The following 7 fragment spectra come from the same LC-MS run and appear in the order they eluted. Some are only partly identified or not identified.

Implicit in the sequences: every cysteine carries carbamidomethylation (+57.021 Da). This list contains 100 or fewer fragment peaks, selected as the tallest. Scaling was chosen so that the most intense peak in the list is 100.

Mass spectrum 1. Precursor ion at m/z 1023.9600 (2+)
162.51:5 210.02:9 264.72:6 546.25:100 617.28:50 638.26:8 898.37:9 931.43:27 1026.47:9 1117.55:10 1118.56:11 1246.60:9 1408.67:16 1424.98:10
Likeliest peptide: SGFSMQYQSVNTVAPCNR at M+1 - 90%
Marked peaks: 546.25 is y4; 617.28 is y5; 931.43 is y8; 1117.55 is y10; 1408.67 is y12; 638.26 is b6; 1118.56 is y10 isotope

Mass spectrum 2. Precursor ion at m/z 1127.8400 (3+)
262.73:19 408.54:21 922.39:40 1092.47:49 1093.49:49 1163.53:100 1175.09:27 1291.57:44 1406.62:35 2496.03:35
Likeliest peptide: DQCESLCVKPASEAASAGIDGAAGINSVCDEAK at M+1 - 55%
Marked peaks: 922.39 is y8; 1163.53 is y11; 1291.57 is y13; 1406.62 is y14

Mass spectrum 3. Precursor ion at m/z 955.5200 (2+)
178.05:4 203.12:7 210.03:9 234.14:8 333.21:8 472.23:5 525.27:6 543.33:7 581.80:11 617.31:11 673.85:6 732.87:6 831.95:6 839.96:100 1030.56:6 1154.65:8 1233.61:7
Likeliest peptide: MVPGQELTHSIQAAIVSK at M+1 - 60%
Marked peaks: 234.14 is y2; 333.21 is y3; 1154.65 is y11; 839.96 is y16^2; 203.12 is a2; 525.27 is internal-PGQEL

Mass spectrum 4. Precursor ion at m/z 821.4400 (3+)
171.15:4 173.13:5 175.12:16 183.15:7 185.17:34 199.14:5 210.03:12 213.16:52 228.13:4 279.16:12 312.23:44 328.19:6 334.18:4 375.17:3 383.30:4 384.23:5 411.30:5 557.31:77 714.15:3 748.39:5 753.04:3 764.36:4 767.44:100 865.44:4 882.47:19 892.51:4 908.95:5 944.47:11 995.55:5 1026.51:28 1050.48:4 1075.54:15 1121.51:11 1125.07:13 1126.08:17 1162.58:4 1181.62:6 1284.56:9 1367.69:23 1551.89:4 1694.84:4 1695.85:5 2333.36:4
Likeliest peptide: LVVVYASAYKGEGELDPIPVADR at M+1 - 99%
Marked peaks: 175.12 is y1; 557.31 is y5; 279.16 is y5^2; 767.44 is y7; 384.23 is y7^2; 882.47 is y8; 995.55 is y9; 1181.62 is y11; 1367.69 is y13; 748.39 is y14^2; 865.44 is y16^2; 908.95 is y17^2; 944.47 is y18^2; 1075.54 is y20^2; 1125.07 is y21^2; 213.16 is b2; 312.23 is b3; 411.30 is b4; 1694.84 is b16; 185.17 is a2; 383.30 is a4; 171.15 is internal-VV-CO; 199.14 is internal-VV; 334.18 is internal-VYA; 1695.85 is b16 isotope

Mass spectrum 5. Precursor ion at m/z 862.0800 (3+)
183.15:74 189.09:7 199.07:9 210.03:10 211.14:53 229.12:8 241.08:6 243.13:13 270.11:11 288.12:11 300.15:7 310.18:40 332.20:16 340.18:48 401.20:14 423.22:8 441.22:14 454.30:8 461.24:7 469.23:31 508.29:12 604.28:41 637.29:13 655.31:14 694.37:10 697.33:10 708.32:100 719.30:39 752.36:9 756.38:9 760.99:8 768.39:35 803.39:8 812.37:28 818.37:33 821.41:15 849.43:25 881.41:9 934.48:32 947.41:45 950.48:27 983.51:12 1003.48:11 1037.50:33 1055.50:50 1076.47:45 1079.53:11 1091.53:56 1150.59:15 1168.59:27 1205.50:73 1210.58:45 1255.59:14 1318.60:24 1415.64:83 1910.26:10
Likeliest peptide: DTAIKYEFSIPLEEEVDYMYK at M+1 - 99%
Marked peaks: 310.18 is y2; 441.22 is y3; 604.28 is y4; 719.30 is y5; 818.37 is y6; 947.41 is y7; 1076.47 is y8; 1205.50 is y9; 1318.60 is y10; 1415.64 is y11; 708.32 is y11^2; 288.12 is b3; 401.20 is b4; 821.41 is b7; 1055.50 is b9; 1168.59 is b10; 199.07 is b2-H2O; 270.11 is b3-H2O; 803.39 is b7-H2O; 1037.50 is b9-H2O; 1150.59 is b10-H2O; 189.09 is a2; 183.15 is internal-IP-CO; 211.14 is internal-IP; 229.12 is internal-EV; 243.13 is internal-LE; 340.18 is internal-PLE; 469.23 is internal-PLEE

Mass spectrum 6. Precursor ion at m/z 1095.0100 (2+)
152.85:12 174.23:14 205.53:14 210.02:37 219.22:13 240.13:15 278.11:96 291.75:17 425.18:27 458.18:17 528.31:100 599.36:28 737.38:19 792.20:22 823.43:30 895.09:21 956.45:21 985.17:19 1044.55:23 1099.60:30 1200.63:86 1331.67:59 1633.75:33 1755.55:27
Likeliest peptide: YNFMDWMTYLSHAPNAVK at M+1 - 90%
Marked peaks: 528.31 is y5; 599.36 is y6; 823.43 is y8; 1099.60 is y10; 1200.63 is y11; 1331.67 is y12; 278.11 is b2; 425.18 is b3

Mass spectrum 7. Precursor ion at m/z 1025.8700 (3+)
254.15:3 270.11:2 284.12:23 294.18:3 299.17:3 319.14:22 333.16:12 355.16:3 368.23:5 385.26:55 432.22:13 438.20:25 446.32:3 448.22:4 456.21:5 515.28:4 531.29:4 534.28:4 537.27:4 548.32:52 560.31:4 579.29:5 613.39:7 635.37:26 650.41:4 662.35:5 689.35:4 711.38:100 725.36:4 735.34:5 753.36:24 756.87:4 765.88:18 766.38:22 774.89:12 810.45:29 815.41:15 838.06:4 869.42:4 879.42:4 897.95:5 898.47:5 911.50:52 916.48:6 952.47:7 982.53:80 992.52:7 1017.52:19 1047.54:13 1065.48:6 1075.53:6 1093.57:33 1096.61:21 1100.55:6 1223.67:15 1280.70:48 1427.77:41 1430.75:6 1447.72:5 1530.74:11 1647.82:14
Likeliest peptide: GNFLFGDKITPADATVFGQLATVYYPIR at M+1 - 99%
Marked peaks: 385.26 is y3; 548.32 is y4; 711.38 is y5; 810.45 is y6; 911.50 is y7; 982.53 is y8; 1223.67 is y10; 1280.70 is y11; 1427.77 is y12; 319.14 is b3; 432.22 is b4; 579.29 is b5; 992.52 is b9; 1093.57 is b10; 1447.72 is b14; 774.89 is b15^2; 1647.82 is b16; 897.95 is b17^2; 368.23 is y3-NH3; 531.29 is y4-NH3; 898.47 is y16-H2O^2; 765.88 is b15-H2O^2; 766.38 is b15-NH3^2; 815.41 is b16-H2O^2; 284.12 is internal-PAD; 299.17 is internal-GQL; 333.16 is internal-FGQ; 355.16 is internal-PADA; 448.22 is internal-FGDK; 456.21 is internal-PADAT; 537.27 is internal-YYPI

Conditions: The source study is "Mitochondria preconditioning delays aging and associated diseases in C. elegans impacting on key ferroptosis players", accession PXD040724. In terms of species, the sample is from Caenorhabditis elegans. The study asks whether mild iron depletion, through frataxin silencing or the iron chelator bipyridine, protects C. elegans against hypoxia-, age- and proteotoxicity-induced neuromuscular decline, possibly by counteracting ferroptosis. Proteomics of worm lysates was used to examine the mechanism. About 4000 worms per sample lysed with a TissueLyser II, in-solution tryptic digestion, micro-SPE clean-up, LC-MS/MS on a Q Exactive. The sample: material: whole worms; extract: tryptic digest of worm lysate. Enzyme: trypsin. Instrument for these spectra: Q Exactive.